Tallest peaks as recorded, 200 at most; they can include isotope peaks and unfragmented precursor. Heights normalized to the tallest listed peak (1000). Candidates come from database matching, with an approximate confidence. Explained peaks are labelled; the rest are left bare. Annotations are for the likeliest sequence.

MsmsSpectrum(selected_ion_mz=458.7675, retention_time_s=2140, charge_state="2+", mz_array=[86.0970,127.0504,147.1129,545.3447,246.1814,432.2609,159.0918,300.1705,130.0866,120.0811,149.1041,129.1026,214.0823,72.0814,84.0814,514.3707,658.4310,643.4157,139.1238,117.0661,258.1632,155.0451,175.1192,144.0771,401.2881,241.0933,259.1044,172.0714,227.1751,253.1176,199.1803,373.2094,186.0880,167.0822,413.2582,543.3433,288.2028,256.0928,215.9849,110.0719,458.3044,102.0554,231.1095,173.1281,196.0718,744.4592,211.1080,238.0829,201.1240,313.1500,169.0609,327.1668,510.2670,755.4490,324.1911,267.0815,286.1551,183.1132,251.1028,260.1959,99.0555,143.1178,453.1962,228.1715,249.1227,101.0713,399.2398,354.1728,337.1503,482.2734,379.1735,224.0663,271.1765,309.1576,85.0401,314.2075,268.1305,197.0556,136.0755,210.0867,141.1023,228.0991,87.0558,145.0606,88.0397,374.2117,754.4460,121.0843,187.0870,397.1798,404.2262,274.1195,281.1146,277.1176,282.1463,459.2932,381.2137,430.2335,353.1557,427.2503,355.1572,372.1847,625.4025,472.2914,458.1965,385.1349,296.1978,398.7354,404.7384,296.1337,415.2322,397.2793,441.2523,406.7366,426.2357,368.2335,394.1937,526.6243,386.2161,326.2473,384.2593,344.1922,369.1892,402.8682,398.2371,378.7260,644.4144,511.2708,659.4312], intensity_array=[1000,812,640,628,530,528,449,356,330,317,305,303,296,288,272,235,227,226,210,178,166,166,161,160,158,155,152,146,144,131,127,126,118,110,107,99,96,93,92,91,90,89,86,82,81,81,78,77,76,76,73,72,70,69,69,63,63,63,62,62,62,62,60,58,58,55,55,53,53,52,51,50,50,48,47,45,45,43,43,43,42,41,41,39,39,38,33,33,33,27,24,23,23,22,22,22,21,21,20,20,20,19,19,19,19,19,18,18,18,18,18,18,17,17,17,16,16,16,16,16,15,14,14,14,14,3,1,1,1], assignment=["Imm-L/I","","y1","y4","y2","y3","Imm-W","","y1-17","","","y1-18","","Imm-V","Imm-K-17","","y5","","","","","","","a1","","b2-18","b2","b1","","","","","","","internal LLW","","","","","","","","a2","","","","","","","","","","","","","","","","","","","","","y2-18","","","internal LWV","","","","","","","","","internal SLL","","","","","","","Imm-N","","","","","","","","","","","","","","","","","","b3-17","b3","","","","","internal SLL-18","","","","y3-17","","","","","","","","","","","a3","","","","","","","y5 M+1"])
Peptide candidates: {"(cam)-NSLLWVK": "45%", "(cam)-NSILWVK": "45%"}
Neutral mass: 915.520 Da

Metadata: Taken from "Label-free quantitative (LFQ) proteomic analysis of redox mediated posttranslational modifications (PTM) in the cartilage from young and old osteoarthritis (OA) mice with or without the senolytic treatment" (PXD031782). Biological source: Mus musculus. Conditions of this sample: strain: C57BL/6; material: knee joint cartilage; health: osteoarthritis (anterior cruciate ligament transection). Protease for the digest: trypsin. The experiment used Q Exactive HF as its mass spectrometer.